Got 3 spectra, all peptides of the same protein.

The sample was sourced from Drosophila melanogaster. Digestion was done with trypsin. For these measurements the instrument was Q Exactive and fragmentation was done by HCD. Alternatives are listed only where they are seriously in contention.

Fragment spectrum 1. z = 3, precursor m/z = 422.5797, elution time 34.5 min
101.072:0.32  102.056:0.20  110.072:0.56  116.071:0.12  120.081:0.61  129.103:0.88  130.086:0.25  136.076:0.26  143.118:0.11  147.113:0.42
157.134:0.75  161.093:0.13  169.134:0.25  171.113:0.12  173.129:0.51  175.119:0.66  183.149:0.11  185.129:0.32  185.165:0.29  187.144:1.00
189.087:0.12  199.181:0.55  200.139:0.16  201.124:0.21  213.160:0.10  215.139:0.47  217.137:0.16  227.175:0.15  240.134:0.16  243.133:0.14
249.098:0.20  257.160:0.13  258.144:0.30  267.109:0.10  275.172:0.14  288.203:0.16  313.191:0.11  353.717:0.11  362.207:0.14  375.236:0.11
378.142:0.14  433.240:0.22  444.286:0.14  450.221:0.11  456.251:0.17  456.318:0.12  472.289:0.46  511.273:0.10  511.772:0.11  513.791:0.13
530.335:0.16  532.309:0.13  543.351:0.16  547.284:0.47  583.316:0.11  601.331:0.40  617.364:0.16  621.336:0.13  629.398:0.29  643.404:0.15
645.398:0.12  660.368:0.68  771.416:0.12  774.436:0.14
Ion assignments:
* 147.11 = y1 +K
* 275.17 = y2 +Q
* 362.21 = y3 +S
* 433.24 = y4 +A
* 532.31 = y5 +V
* 645.40 = y6 +I
* 774.44 = y7 +E
* 456.25 = y8^2+ +H
* 227.18 = b2 +LL
* 621.34 = b5 +QHE
* 129.10 = y1-H2O
* 130.09 = y1-NH3
* 257.16 = y2-H2O
* 258.14 = y2-NH3
* 511.27 = y9-H2O^2+
* 511.77 = y9-NH3^2+
* 199.18 = a2
* 101.07 = Q immonium
* 102.06 = E immonium
* 110.07 = H immonium
Top candidate: LLQHEIVASQK 0.99

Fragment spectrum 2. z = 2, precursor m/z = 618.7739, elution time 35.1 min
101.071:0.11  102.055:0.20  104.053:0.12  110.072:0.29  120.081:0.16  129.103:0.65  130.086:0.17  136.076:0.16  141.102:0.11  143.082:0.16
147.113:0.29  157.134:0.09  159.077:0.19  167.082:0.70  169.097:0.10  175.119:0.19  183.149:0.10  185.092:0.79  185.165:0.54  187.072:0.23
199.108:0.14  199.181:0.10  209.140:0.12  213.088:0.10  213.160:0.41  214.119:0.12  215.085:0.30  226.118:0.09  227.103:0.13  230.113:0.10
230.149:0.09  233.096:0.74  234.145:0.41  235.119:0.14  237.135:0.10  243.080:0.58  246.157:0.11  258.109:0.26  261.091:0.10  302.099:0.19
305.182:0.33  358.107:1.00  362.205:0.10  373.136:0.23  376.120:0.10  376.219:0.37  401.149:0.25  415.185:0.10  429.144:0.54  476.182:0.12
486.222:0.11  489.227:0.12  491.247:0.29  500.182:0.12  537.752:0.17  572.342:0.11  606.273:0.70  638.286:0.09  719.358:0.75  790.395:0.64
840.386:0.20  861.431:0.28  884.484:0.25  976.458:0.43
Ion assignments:
* 147.11 = y1 +K
* 234.15 = y2 +S
* 305.18 = y3 +A
* 376.22 = y4 +A
* 491.25 = y5 +D
* 606.27 = y6 +D
* 719.36 = y7 +I
* 790.40 = y8 +A
* 861.43 = y9 +A
* 976.46 = y10 +D
* 261.09 = b2 +EM
* 376.12 = b3 +D
* 129.10 = y1-H2O
* 130.09 = y1-NH3
* 243.08 = b2-H2O
* 358.11 = b3-H2O
* 429.14 = b4-H2O
* 500.18 = b5-H2O
* 102.06 = a1
* 233.10 = a2
* 143.08 = int AA
* 159.08 = int AS
* 187.07 = int DA
* 230.11 = int AAS
* 258.11 = int DAA
* 302.10 = int DDA
* 373.14 = int DDAA
* 415.19 = int AIDD
* 104.05 = M immonium
Top candidate: EMDAAIDDAASK 0.99

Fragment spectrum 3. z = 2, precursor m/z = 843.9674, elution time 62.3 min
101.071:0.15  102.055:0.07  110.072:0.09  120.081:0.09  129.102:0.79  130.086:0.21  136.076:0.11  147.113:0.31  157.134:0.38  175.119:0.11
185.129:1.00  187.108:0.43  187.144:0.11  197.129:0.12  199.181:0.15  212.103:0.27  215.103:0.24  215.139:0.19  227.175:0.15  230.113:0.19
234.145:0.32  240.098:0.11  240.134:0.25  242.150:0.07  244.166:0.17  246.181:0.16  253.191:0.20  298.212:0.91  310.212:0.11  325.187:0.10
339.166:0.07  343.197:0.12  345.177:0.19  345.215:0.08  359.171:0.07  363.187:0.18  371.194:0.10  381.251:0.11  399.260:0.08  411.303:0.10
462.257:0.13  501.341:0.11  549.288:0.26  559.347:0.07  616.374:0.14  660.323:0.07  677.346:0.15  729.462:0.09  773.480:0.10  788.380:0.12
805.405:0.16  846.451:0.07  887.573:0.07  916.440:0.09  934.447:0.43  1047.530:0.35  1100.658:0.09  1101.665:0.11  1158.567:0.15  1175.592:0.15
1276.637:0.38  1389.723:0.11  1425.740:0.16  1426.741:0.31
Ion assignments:
* 147.11 = y1 +K
* 234.15 = y2 +S
* 363.19 = y3 +E
* 462.26 = y4 +V
* 549.29 = y5 +S
* 677.35 = y6 +Q
* 805.41 = y7 +Q
* 934.45 = y8 +E
* 1047.53 = y9 +I
* 1175.59 = y10 +Q
* 1276.64 = y11 +T
* 1389.72 = y12 +L
* 185.13 = b2 +AL
* 298.21 = b3 +L
* 129.10 = y1-H2O
* 130.09 = y1-NH3
* 345.18 = y3-H2O
* 660.32 = y6-NH3
* 788.38 = y7-NH3
* 916.44 = y8-H2O
* 1158.57 = y10-NH3
* 157.13 = a2
* 187.11 = int SV
* 187.14 = int LT-CO
* 197.13 = int LT-H2O
* 199.18 = int LL-CO
* 212.10 = int TQ-H2O
* 215.14 = int LT
* 227.18 = int LL
* 230.11 = int TQ
* 242.15 = int QI
* 325.19 = int LTQ-H2O
* 343.20 = int LTQ
* 371.19 = int QIE
* 101.07 = Q immonium
* 102.06 = E immonium
Top candidate: ALLLTQIEQQSVESK 0.99

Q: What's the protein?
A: Huntingtin interacting protein 1 (Hip1, Q8MQJ8).

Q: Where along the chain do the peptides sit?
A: ALLLTQIEQQSVESK (572-586), EMDAAIDDAASK (898-909), LLQHEIVASQK (952-962).

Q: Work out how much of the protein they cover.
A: Sequence coverage is 3% (38 of 1124 residues).